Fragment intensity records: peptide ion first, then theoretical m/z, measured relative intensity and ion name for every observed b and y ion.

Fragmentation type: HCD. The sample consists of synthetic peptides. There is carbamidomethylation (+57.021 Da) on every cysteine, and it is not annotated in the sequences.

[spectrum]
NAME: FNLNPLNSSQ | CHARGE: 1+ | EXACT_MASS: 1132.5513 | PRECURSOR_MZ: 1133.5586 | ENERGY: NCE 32
m/z: 147.076; height: 4; annotation: y1
m/z: 234.108; height: 8; annotation: y2
m/z: 262.119; height: 35; annotation: b2
m/z: 375.203; height: 14; annotation: b3
m/z: 435.183; height: 11; annotation: y4
m/z: 489.246; height: 17; annotation: b4
m/z: 548.267; height: 2; annotation: y5
m/z: 586.298; height: 12; annotation: b5
m/z: 645.320; height: 100; annotation: y6
m/z: 699.382; height: 10; annotation: b6
m/z: 759.363; height: 5; annotation: y7
m/z: 900.457; height: 5; annotation: b8

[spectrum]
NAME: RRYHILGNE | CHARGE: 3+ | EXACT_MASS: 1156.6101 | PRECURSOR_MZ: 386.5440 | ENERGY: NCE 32
m/z: 148.060; height: 27; annotation: y1
m/z: 307.169; height: 91; annotation: b4++
m/z: 313.210; height: 2; annotation: b2
m/z: 363.712; height: 53; annotation: b5++
m/z: 420.254; height: 27; annotation: b6++
m/z: 448.764; height: 44; annotation: b7++
m/z: 476.273; height: 7; annotation: b3
m/z: 505.786; height: 100; annotation: b8++
m/z: 613.332; height: 12; annotation: b4

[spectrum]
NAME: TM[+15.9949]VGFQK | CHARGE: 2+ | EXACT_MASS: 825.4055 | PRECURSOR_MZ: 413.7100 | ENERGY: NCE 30
m/z: 147.113; height: 31; annotation: y1
m/z: 240.134; height: 18; annotation: y4++
m/z: 249.090; height: 54; annotation: b2
m/z: 275.171; height: 16; annotation: y2
m/z: 348.159; height: 6; annotation: b3
m/z: 363.186; height: 2; annotation: y6++
m/z: 422.240; height: 13; annotation: y3
m/z: 479.261; height: 63; annotation: y4
m/z: 552.249; height: 2; annotation: b5
m/z: 578.330; height: 100; annotation: y5
m/z: 725.365; height: 14; annotation: y6

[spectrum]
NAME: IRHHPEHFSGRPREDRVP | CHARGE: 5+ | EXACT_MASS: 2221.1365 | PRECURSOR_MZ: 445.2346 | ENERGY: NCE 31
m/z: 116.071; height: 1; annotation: y1
m/z: 204.129; height: 1; annotation: b3++
m/z: 270.192; height: 18; annotation: b2
m/z: 272.659; height: 12; annotation: b4++
m/z: 371.240; height: 1; annotation: y3
m/z: 385.706; height: 4; annotation: b6++
m/z: 386.209; height: 13; annotation: y6++
m/z: 407.251; height: 52; annotation: b3
m/z: 434.735; height: 2; annotation: y7++
m/z: 439.234; height: 8; annotation: y11+++
m/z: 484.920; height: 27; annotation: y12+++
m/z: 486.267; height: 2; annotation: y4
m/z: 527.934; height: 36; annotation: y13+++
m/z: 544.310; height: 46; annotation: b4
m/z: 560.285; height: 100; annotation: y14+++
m/z: 605.971; height: 2; annotation: y15+++
m/z: 658.347; height: 2; annotation: y11++
m/z: 726.876; height: 2; annotation: y12++
m/z: 791.398; height: 4; annotation: y13++

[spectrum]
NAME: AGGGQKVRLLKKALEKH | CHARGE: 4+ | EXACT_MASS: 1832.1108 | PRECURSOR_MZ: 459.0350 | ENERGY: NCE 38
m/z: 129.066; height: 12; annotation: b2
m/z: 156.077; height: 100; annotation: y1
m/z: 186.087; height: 5; annotation: b3
m/z: 243.109; height: 2; annotation: b4
m/z: 284.172; height: 8; annotation: y2
m/z: 363.219; height: 2; annotation: y6++
m/z: 370.237; height: 2; annotation: b11+++
m/z: 412.935; height: 1; annotation: b12+++
m/z: 413.214; height: 4; annotation: y3
m/z: 427.266; height: 4; annotation: y7++
m/z: 488.324; height: 1; annotation: y12+++
m/z: 526.298; height: 4; annotation: y4
m/z: 550.018; height: 1; annotation: y14+++
m/z: 569.025; height: 2; annotation: y15+++
m/z: 588.032; height: 4; annotation: y16+++
m/z: 597.336; height: 9; annotation: y5
m/z: 598.331; height: 2; annotation: b7
m/z: 618.401; height: 1; annotation: y10++
m/z: 618.899; height: 6; annotation: b12++
m/z: 667.935; height: 2; annotation: y11++
m/z: 725.430; height: 4; annotation: y6
m/z: 731.983; height: 3; annotation: y12++
m/z: 853.525; height: 2; annotation: y7

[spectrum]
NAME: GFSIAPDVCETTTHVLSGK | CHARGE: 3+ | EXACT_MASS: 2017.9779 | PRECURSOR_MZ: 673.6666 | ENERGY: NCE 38
m/z: 147.113; height: 35; annotation: y1
m/z: 204.134; height: 43; annotation: y2
m/z: 205.097; height: 100; annotation: b2
m/z: 291.166; height: 98; annotation: y3
m/z: 292.129; height: 85; annotation: b3
m/z: 404.250; height: 73; annotation: y4
m/z: 476.250; height: 3; annotation: b5
m/z: 503.319; height: 31; annotation: y5
m/z: 616.801; height: 20; annotation: y11++
m/z: 640.378; height: 45; annotation: y6
m/z: 666.335; height: 15; annotation: y12++
m/z: 723.848; height: 13; annotation: y13++
m/z: 741.425; height: 27; annotation: y7
m/z: 772.375; height: 28; annotation: y14++
m/z: 807.893; height: 7; annotation: y15++
m/z: 842.473; height: 28; annotation: y8
m/z: 943.521; height: 58; annotation: y9
m/z: 1072.563; height: 36; annotation: y10
m/z: 1232.594; height: 59; annotation: y11
m/z: 1331.662; height: 15; annotation: y12
m/z: 1446.689; height: 6; annotation: y13

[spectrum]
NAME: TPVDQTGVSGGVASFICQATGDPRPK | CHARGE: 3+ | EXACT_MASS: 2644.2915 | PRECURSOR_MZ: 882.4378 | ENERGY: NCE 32
m/z: 199.108; height: 5; annotation: b2
m/z: 244.166; height: 2; annotation: y2
m/z: 298.176; height: 4; annotation: b3
m/z: 413.203; height: 5; annotation: b4
m/z: 497.319; height: 100; annotation: y4
m/z: 541.262; height: 5; annotation: b5
m/z: 565.275; height: 3; annotation: y10++
m/z: 621.817; height: 2; annotation: y11++
m/z: 642.309; height: 2; annotation: b6
m/z: 669.368; height: 4; annotation: y6
m/z: 699.331; height: 2; annotation: b7
m/z: 738.867; height: 2; annotation: y13++
m/z: 770.416; height: 8; annotation: y7
m/z: 774.385; height: 1; annotation: y14++
m/z: 798.399; height: 5; annotation: b8
m/z: 841.453; height: 9; annotation: y8
m/z: 885.431; height: 1; annotation: b9
m/z: 924.457; height: 4; annotation: y18++
m/z: 969.511; height: 5; annotation: y9
m/z: 999.474; height: 8; annotation: b11
m/z: 1002.502; height: 3; annotation: y20++
m/z: 1053.026; height: 3; annotation: y21++
m/z: 1098.543; height: 3; annotation: b12
m/z: 1129.542; height: 11; annotation: y10
m/z: 1169.580; height: 2; annotation: b13
m/z: 1174.569; height: 2; annotation: y23++
m/z: 1242.626; height: 4; annotation: y11
m/z: 1256.612; height: 1; annotation: b14
m/z: 1389.694; height: 2; annotation: y12
m/z: 1403.680; height: 1; annotation: b15
m/z: 1476.726; height: 2; annotation: y13
m/z: 1547.763; height: 2; annotation: y14

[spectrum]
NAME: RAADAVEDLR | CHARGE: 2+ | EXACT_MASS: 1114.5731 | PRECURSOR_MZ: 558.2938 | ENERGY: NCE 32
m/z: 175.119; height: 9; annotation: y1
m/z: 288.203; height: 100; annotation: y2
m/z: 299.183; height: 1; annotation: b3
m/z: 403.230; height: 4; annotation: y3
m/z: 414.210; height: 19; annotation: b4
m/z: 485.247; height: 3; annotation: b5
m/z: 584.315; height: 4; annotation: b6
m/z: 702.378; height: 13; annotation: y6
m/z: 713.358; height: 7; annotation: b7
m/z: 817.405; height: 2; annotation: y7
m/z: 828.385; height: 90; annotation: b8
m/z: 888.442; height: 2; annotation: y8
m/z: 941.469; height: 3; annotation: b9
m/z: 959.479; height: 6; annotation: y9

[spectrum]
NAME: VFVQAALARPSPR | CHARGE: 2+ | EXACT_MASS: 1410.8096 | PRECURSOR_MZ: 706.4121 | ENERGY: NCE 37
m/z: 175.119; height: 44; annotation: y1
m/z: 247.144; height: 100; annotation: b2
m/z: 272.172; height: 6; annotation: y2
m/z: 346.213; height: 14; annotation: b3
m/z: 434.262; height: 5; annotation: y8++
m/z: 456.257; height: 43; annotation: y4
m/z: 469.780; height: 6; annotation: y9++
m/z: 474.271; height: 4; annotation: b4
m/z: 533.809; height: 24; annotation: y10++
m/z: 583.344; height: 30; annotation: y11++
m/z: 656.878; height: 31; annotation: y12++
m/z: 683.395; height: 4; annotation: y6
m/z: 867.516; height: 5; annotation: y8
m/z: 938.553; height: 14; annotation: y9
m/z: 956.568; height: 7; annotation: b9
m/z: 1066.612; height: 16; annotation: y10

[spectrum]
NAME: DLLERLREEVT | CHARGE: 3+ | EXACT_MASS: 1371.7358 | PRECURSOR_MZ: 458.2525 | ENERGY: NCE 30
m/z: 120.066; height: 32; annotation: y1
m/z: 229.118; height: 9; annotation: b2
m/z: 451.756; height: 5; annotation: y7++
m/z: 513.291; height: 10; annotation: b8++
m/z: 516.278; height: 14; annotation: y8++
m/z: 572.820; height: 94; annotation: y9++
m/z: 577.812; height: 100; annotation: b9++
m/z: 627.346; height: 23; annotation: b5
m/z: 629.362; height: 3; annotation: y10++
m/z: 746.404; height: 2; annotation: y6

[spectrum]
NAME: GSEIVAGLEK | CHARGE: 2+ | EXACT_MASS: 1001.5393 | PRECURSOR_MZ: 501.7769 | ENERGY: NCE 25
m/z: 145.061; height: 16; annotation: b2
m/z: 147.113; height: 5; annotation: y1
m/z: 274.103; height: 42; annotation: b3
m/z: 276.155; height: 7; annotation: y2
m/z: 308.687; height: 6; annotation: y6++
m/z: 365.229; height: 2; annotation: y7++
m/z: 387.187; height: 22; annotation: b4
m/z: 389.239; height: 2; annotation: y3
m/z: 429.750; height: 3; annotation: y8++
m/z: 446.261; height: 31; annotation: y4
m/z: 473.266; height: 2; annotation: y9++
m/z: 486.256; height: 7; annotation: b5
m/z: 517.298; height: 62; annotation: y5
m/z: 557.293; height: 3; annotation: b6
m/z: 616.366; height: 100; annotation: y6
m/z: 729.451; height: 49; annotation: y7
m/z: 858.493; height: 15; annotation: y8

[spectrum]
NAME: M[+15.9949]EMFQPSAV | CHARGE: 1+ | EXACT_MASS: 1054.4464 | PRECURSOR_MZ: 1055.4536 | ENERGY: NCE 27
m/z: 277.085; height: 42; annotation: b2
m/z: 373.208; height: 63; annotation: y4
m/z: 408.126; height: 90; annotation: b3
m/z: 501.267; height: 24; annotation: y5
m/z: 555.194; height: 54; annotation: b4
m/z: 683.253; height: 100; annotation: b5
m/z: 938.375; height: 14; annotation: b8

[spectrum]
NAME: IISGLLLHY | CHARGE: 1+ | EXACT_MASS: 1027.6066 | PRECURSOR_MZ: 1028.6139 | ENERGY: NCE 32
m/z: 227.175; height: 11; annotation: b2
m/z: 319.140; height: 100; annotation: y2
m/z: 371.229; height: 45; annotation: b4
m/z: 432.224; height: 33; annotation: y3
m/z: 484.313; height: 80; annotation: b5
m/z: 545.308; height: 16; annotation: y4
m/z: 597.397; height: 55; annotation: b6
m/z: 658.392; height: 3; annotation: y5
m/z: 710.481; height: 14; annotation: b7
m/z: 715.414; height: 7; annotation: y6
m/z: 802.446; height: 13; annotation: y7
m/z: 847.540; height: 29; annotation: b8
m/z: 915.530; height: 3; annotation: y8